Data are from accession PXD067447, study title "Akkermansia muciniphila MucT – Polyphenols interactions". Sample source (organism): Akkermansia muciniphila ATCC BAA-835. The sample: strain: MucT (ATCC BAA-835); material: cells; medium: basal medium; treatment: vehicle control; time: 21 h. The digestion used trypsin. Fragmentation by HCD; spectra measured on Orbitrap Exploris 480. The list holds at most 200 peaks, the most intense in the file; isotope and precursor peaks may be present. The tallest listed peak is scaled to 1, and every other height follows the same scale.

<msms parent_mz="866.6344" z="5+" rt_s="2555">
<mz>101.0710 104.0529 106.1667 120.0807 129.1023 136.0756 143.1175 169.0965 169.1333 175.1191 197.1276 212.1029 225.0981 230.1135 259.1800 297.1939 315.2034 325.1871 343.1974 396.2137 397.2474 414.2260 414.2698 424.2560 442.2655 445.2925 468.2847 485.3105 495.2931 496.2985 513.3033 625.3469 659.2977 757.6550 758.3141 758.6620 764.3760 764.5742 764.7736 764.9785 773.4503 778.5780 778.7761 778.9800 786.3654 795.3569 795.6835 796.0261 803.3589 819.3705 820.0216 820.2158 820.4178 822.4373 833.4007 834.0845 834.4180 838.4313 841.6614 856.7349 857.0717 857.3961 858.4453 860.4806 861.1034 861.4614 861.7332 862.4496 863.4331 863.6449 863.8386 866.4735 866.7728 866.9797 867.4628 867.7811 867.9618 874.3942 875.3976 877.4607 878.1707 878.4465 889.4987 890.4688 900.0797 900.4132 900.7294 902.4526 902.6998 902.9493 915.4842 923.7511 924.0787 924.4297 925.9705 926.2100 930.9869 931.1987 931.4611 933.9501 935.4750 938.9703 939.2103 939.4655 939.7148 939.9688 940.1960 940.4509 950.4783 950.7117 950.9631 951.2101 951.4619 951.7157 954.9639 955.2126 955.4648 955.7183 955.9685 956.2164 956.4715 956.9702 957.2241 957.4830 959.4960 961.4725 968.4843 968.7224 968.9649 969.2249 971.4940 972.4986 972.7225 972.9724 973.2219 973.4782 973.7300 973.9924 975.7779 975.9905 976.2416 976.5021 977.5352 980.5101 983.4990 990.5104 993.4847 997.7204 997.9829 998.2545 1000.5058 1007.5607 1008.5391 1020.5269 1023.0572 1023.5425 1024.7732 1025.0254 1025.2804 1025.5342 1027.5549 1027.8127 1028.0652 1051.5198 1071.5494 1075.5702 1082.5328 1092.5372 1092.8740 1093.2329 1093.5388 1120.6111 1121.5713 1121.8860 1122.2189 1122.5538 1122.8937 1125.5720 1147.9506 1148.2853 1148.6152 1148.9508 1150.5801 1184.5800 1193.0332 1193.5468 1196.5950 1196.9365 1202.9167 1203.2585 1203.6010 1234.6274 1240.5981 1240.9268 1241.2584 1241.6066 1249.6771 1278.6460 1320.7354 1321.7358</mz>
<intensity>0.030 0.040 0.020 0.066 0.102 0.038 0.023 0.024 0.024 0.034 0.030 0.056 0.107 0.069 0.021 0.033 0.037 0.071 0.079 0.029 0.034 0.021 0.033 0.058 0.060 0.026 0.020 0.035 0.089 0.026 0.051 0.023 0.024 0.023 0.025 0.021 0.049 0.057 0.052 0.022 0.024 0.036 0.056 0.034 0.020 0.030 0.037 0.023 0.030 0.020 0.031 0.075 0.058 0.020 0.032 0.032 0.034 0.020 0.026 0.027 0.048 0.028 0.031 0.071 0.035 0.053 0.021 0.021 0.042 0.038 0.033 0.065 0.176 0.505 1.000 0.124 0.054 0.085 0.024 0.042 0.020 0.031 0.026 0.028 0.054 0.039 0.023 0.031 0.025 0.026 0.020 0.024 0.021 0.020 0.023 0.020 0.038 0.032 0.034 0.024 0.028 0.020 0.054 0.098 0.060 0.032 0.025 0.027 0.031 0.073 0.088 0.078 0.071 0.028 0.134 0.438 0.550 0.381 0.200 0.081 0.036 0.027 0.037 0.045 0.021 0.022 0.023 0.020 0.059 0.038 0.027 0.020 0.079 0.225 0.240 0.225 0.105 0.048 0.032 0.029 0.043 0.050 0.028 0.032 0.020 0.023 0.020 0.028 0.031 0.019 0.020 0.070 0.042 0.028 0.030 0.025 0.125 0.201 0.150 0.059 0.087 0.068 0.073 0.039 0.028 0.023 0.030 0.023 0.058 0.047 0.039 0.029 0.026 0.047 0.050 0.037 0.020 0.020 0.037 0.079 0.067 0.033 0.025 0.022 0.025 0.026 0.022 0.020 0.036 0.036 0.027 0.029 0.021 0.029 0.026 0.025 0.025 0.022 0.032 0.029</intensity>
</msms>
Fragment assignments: 101.07: a2, 104.05: imm M, 120.08: imm F, 175.12: y1, 212.10: b3-H2O, 230.11: b3, 315.20: a4, 325.19: b4-H2O, 343.20: b4, 414.27: a5, 424.26: b5-H2O, 442.27: b5, 445.29: y4, 485.31: a6, 495.29: b6-H2O, 496.30: b6-H2O isotope, 513.30: b6, 625.35: y11++, 950.48: b10-NH3, 971.49: y26+++, 1007.56: y9, 1092.54: y29+++, 1092.87: y29+++ isotope, 1240.60: y33+++, 1240.93: y33+++ isotope, 1241.26: y33+++ 2nd isotope, 1320.74: y12, 1321.74: y12 isotope
Peptide call: AGTLVAPNGWSPEHGPREDGVM[Oxidation]HDQQLIAELFSNTIKAAR
Estimated confidence: very weak, 30%
Not ruled out: AGTLVAPNGWSPEHGPREDGVM[Oxidation]HDQQIIAELFSNTIKAAR [very weak, 30%]
The I/L forms fit the peaks equally well.